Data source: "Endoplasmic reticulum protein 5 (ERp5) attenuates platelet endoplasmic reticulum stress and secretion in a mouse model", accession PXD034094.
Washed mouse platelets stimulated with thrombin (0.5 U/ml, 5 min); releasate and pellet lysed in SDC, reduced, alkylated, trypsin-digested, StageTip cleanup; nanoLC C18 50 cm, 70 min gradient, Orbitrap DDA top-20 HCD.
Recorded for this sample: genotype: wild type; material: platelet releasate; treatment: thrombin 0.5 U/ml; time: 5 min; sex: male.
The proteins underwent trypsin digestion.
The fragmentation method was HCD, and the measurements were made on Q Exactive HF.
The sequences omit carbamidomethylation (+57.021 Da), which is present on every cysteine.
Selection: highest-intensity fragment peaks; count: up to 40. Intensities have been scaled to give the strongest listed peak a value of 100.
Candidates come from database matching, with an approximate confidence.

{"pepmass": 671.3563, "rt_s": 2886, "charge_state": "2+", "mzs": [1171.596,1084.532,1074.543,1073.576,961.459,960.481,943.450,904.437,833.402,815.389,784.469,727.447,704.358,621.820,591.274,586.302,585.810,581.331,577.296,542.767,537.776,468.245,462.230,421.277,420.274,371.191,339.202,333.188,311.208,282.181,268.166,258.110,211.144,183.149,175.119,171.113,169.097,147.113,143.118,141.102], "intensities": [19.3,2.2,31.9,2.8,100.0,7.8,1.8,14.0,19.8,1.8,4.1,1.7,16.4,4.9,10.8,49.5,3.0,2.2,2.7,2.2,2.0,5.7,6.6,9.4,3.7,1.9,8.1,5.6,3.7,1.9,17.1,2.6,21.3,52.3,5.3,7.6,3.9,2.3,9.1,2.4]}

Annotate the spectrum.
175.12: y1+; 333.19: y3+; 462.23: y4+; 591.27: y5+; 704.36: y6+; 833.40: y7+; 904.44: y8+; 961.46: y9+; 1074.54: y10+; 537.78: y10++; 1171.60: y11+; 586.30: y11++; 621.82: y12++; 171.11: b2+; 268.17: b3+; 815.39: y7-H2O+; 943.45: y9-H2O+; 577.30: y11-H2O++; 143.12: a2+; 141.10: int(AP-CO); 169.10: int(AP); 183.15: int(PL-CO); 211.14: int(PL); 258.11: int(GAE); 282.18: int(APL); 339.20: int(APLG); 371.19: int(LGAE); 468.25: int(PLGAE); 581.33: int(PLGAEL)

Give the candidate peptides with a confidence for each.
* VAPLGAELQ[+0.9840]ESAR: confident, 99%

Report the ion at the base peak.
The peak at m/z 961.459 comes from y9+, that is, the last 9 residues (GAELQESAR), charge 1+.

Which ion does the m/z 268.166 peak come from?
Ion b3+ is the peak at m/z 268.166: the first 3 residues (VAP), charge 1+.